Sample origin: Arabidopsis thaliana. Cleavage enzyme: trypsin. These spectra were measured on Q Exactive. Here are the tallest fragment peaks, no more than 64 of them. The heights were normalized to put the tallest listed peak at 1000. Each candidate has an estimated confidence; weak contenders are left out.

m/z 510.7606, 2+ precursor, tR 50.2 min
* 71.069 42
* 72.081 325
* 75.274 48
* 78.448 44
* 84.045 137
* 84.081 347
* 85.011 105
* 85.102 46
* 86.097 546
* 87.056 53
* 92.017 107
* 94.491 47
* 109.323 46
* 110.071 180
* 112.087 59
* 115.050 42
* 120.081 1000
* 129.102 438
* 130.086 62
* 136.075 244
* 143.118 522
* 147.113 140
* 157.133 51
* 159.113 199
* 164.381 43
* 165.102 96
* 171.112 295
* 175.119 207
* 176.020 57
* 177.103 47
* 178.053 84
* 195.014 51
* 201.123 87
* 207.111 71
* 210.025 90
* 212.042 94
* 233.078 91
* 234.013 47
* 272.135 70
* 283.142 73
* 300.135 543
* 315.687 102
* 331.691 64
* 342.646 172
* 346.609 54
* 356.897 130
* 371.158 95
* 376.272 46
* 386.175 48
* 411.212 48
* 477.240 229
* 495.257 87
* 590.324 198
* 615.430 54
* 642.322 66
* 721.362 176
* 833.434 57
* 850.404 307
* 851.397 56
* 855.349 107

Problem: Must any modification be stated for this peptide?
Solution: No, none to report.

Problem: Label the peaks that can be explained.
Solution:
y1 175.12
y4 477.24
y5 590.32
y6 721.36
y7 850.40
b2 171.11
a2 143.12
immonium V 72.08
immonium E-H2O 84.05
immonium L/I 86.10
immonium N 87.06
immonium R-NH3 112.09

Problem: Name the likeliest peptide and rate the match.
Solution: AVEMLSNTR
Assignment confidence: 99%
Close rivals: none in contention

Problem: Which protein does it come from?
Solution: (thale cress) hypothetical protein (AT9943_LOCUS1658, A0A7G2DWH1), residues 414 to 422 (not unique: other genes encoding it, 3).

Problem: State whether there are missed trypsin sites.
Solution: No, none.